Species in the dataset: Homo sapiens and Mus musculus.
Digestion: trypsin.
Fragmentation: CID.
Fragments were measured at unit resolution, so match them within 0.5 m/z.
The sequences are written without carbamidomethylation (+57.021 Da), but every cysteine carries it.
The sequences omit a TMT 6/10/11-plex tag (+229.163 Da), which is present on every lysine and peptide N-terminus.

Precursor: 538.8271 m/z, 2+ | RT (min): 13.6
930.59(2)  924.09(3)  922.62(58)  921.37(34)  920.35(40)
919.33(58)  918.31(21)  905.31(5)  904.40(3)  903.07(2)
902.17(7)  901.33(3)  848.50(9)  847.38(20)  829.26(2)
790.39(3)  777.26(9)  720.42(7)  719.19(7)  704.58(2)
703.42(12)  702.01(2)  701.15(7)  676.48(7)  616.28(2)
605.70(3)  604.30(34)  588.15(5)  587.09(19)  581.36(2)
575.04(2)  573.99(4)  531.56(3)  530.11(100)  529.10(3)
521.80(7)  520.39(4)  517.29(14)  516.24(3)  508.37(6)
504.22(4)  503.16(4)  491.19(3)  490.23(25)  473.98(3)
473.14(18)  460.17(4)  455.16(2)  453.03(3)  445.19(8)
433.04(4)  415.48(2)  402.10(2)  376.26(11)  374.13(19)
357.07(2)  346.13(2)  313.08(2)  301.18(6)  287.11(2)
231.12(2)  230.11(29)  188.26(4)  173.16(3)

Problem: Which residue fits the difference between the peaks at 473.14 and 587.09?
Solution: Subtraction gives 113.95, which matches the residue mass of asparagine (N) (114.04).

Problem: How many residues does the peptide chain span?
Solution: Length: 7 residues.

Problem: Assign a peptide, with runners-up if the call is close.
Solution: GSVNGGK
Confidence: very strong, 99%

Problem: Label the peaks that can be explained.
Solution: 530.11 (p-H2O^2), 604.30 (y4), 490.23 (y3), 374.13 (b2), 587.09 (b4), 473.14 (b3), 703.42 (y5), 376.26 (y1), 445.19 (a3), 701.15 (b6), 588.15 (b4+i), 433.04 (y2), 790.39 (y6), 491.19 (y3+i), 473.98 (b3+i), 346.13 (a2), 287.11 (b1), 702.01 (b6+i), 704.58 (y5+i), 455.16 (b3-H2O)

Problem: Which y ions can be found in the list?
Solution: y1, y2, y3, y4, y5 and y6.

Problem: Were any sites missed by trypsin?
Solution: No site was missed.

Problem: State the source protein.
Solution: Disks large-associated protein 1 (DLGAP1, O14490, Homo sapiens), residues 161 to 167; number of other genes with the same peptide: 1.

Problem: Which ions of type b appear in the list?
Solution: b1, b2, b3, b4 and b6.